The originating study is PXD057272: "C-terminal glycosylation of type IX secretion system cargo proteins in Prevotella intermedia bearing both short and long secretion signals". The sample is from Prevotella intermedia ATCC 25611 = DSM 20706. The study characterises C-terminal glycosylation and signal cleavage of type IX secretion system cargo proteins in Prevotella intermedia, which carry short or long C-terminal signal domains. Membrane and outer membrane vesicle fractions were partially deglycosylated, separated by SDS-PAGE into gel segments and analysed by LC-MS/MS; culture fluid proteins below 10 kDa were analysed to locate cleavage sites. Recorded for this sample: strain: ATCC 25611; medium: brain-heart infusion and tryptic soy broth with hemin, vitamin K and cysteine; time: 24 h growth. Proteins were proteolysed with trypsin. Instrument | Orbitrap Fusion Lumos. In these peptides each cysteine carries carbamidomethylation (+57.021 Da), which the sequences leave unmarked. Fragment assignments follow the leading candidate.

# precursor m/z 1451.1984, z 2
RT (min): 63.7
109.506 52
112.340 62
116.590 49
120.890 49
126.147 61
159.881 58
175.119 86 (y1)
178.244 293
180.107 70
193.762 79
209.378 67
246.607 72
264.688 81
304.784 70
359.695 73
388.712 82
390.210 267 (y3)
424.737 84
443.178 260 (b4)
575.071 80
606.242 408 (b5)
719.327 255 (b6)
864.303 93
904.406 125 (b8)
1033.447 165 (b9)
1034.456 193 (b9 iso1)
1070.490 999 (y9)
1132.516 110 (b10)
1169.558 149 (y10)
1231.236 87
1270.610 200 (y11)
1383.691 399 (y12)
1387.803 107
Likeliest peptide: (+26)-TAEDYLGQEVTDAVITVPAYFSDSQR - low
Precursor neutral mass: 2900.382 Da